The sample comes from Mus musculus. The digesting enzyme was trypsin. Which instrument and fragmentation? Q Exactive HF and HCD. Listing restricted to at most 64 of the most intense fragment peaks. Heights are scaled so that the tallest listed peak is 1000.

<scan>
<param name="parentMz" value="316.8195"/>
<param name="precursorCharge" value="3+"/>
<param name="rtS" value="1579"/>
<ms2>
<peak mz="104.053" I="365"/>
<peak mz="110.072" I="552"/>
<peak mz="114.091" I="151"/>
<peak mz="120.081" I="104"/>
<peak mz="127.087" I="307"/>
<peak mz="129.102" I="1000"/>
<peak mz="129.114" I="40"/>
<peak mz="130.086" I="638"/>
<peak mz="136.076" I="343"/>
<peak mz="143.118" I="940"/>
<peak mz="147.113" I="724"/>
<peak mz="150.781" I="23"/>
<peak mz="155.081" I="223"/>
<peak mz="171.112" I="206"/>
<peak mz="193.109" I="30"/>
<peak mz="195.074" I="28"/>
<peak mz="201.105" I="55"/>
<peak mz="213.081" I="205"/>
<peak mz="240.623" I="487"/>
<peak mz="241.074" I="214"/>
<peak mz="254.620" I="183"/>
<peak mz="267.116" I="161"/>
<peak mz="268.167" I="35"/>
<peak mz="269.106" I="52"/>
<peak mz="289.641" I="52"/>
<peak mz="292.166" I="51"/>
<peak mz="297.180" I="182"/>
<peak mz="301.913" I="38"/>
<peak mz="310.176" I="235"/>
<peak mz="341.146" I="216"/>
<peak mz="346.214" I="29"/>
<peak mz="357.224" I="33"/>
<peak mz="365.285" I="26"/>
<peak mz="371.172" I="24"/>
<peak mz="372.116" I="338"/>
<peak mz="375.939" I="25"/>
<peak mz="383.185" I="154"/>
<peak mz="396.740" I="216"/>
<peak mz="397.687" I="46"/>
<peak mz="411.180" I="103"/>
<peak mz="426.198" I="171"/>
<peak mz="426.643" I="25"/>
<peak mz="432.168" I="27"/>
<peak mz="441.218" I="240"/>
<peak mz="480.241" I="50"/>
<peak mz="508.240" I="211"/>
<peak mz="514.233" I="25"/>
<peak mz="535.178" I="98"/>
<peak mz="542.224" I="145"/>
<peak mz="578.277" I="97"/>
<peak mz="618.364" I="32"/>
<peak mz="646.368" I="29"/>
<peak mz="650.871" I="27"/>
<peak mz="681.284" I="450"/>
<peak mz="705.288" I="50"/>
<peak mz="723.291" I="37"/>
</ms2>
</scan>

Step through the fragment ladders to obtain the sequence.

The precursor appears at m/z 316.8195 with charge 3+; its neutral mass is 947.437 Da.

The y series goes from the C-terminus, and its starting value is water plus a proton (19.018):
y1 147.113: +128.095 = K
y2 310.176: +163.063 = Y
y3 441.218: +131.042 = M
y4 578.277: +137.059 = H
y5 681.284: +103.007 = C
From the end of the y ladder to the whole peptide (MH+): 267.16 = an open gap

b series, read from the N-terminus, beginning at a proton (1.007):
b2 155.081: +154.074 = a gap that fits G + P (order open)
b3 268.167: +113.086 = L/I
b4 371.172: +103.005 = C
b5 508.240: +137.068 = H
How far from the last b ion to MH+ minus water? 422.19 = an open gap

Putting the steps together: {154.074}LCHMYK. This is not a full sequence. I and L are not distinguished.

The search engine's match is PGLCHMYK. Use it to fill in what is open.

154.074: PG, 154.074 by calculation
The whole peptide comes to 947.436 Da, against 947.437 measured.

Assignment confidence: 0.99
Fragment annotation:
104.053	M immonium
110.072	H immonium
127.087	a2
129.102	y1-H2O
130.086	y1-NH3
136.076	Y immonium
143.118	internal GL-CO
147.113	y1
155.081	b2
171.112	internal GL
213.081	internal CH-CO
241.074	internal CH
254.620	b5^2+
268.167	b3
269.106	internal HM
289.641	y4^2+
292.166	y2-H2O
310.176	y2
341.146	y5^2+
371.172	b4
372.116	internal CHM
397.687	y6^2+
411.180	internal GLCH
426.198	y7^2+
432.168	internal HMY
441.218	y3
480.241	a5
508.240	b5
535.178	internal CHMY
578.277	y4
681.284	y5